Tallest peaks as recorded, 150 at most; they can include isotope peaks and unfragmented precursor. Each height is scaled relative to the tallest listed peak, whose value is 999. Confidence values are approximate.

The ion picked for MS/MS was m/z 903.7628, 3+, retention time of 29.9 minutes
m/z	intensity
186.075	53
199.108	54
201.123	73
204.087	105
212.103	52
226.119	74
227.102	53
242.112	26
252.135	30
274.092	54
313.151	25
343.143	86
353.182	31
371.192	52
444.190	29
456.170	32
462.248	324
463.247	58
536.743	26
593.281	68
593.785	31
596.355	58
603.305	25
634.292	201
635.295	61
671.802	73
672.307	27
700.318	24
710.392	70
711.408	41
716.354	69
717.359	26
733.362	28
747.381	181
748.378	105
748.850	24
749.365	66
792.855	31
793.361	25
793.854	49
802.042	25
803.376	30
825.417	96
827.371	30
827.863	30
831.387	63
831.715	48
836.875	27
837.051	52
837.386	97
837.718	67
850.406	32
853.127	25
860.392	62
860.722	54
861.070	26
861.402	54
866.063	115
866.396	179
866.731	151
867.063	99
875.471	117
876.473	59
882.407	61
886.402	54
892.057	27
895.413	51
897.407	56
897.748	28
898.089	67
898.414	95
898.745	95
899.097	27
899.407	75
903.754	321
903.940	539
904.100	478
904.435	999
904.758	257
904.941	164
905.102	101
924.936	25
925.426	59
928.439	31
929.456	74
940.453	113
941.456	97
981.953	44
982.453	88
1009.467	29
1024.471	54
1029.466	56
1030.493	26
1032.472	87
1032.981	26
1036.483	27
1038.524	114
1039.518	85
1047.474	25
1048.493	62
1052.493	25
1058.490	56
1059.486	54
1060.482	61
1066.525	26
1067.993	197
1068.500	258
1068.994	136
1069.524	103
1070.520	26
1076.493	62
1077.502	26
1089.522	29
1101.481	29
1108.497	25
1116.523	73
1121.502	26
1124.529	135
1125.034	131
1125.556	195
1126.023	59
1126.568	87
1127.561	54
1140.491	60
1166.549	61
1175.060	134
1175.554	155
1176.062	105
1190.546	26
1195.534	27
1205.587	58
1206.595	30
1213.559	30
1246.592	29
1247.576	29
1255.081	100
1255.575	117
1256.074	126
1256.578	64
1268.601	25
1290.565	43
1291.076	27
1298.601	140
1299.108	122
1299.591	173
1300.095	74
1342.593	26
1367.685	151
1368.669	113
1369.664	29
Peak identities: 201.123 -> b2; 343.143 -> b3-H2O; 444.190 -> b4-H2O; 462.248 -> y3; 463.247 -> y3 M+1; 634.292 -> y5; 635.295 -> y5 M+1; 671.802 -> b11 2+; 672.307 -> b11 2+ M+1; 700.318 -> b12 2+; 747.381 -> y6; 748.378 -> y6 M+1; 748.850 -> y13 2+; 792.855 -> b14 2+; 793.361 -> b14 2+ M+1; 827.371 -> b15-H2O 2+; 827.863 -> b15-NH3 2+; 837.051 -> y21 3+; 837.386 -> y21 3+ M+1; 837.718 -> y21 3+ M+2; 866.063 -> y22 3+; 866.396 -> y22 3+ M+1; 866.731 -> y22 3+ M+2; 867.063 -> y22 3+ M+3; 875.471 -> y7; 876.473 -> y7 M+1; 897.407 -> y15 2+; 898.089 -> precursor-NH3 3+; 903.754 -> precursor 3+; 981.953 -> b17 2+; 982.453 -> b17 2+ M+1; 1029.466 -> b18-H2O 2+; 1032.472 -> y17 2+; 1032.981 -> y17 2+ M+1; 1038.524 -> y8; 1058.490 -> b9-H2O; 1059.486 -> b9-H2O M+1; 1060.482 -> b9-H2O M+2; 1067.993 -> y18 2+; 1068.500 -> y18 2+ M+1; 1068.994 -> y18 2+ M+2; 1076.493 -> b9; 1077.502 -> b9 M+1; 1124.529 -> b20 2+; 1125.034 -> b20 2+ M+1; 1125.556 -> y9; 1126.568 -> y9 M+1; 1166.549 -> b21-NH3 2+; 1175.060 -> b21 2+; 1175.554 -> b21 2+ M+1; 1176.062 -> b21 2+ M+2; 1195.534 -> b10-H2O; 1213.559 -> b10; 1255.081 -> y21 2+; 1255.575 -> y21 2+ M+1; 1256.074 -> y21 2+ M+2; 1256.578 -> y21 2+ M+3; 1298.601 -> y22 2+; 1299.108 -> y22 2+ M+1; 1342.593 -> b11; 1367.685 -> y12
Plausible peptides:
1) ISC(cam)TIANRC(cam)HEGGQSYKIGDTWR | high, 99%
PTMs: carbamidomethylation on C3 and carbamidomethylation on C9
Error: +4.4 ppm
Backbone bonds with an ion: 16 of 22
Taxon: Homo sapiens
Neutral mass: 2708.267 Da
Residues the ladder does not order: C3-I5, N7-R8, G13-Q14, G19-D20, W22-R23

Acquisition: Taxonomy: Homo sapiens. The study tests a serum- and albumin-free culture approach for adipose-derived stem cells (ASCs) and uses it to assess how hypoxia changes the ASC proteome. ASCs from three donors were preconditioned for 24 h at 20 % or 1 % oxygen. Conditioned medium was split into a secretome (>30 kDa) and a peptidome (3–30 kDa) fraction, cell lysates gave the proteome, and each was measured in four biological replicates by label-free LC-MS/MS. Sample details: strain: primary adipose-derived stem cells; medium: StemPro E8 serum- and albumin-free medium; time: 24 h preconditioning; method: nanoUPLC C18 reversed phase, Q Exactive Plus, positive mode, label-free. Proteins were cut into peptides with trypsin. Frag. method: HCD.